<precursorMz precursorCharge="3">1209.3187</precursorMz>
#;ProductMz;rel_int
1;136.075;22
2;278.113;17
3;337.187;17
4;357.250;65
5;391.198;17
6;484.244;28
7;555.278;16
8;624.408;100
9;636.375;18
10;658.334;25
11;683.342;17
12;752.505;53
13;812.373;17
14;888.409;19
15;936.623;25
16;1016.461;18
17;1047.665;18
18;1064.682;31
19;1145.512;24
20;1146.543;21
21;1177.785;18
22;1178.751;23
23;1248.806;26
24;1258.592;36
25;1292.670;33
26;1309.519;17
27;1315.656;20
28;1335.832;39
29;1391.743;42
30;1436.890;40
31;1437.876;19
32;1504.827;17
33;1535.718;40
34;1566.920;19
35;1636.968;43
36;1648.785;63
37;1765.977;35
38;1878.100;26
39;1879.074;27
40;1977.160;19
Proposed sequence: no confident match
Neutral mass: 3624.934 Da

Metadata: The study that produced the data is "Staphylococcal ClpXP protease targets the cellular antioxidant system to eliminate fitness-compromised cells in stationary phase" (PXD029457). The sample material stems from Staphylococcus aureus. Proteins were cut into peptides with trypsin. Measured on Orbitrap Fusion Lumos.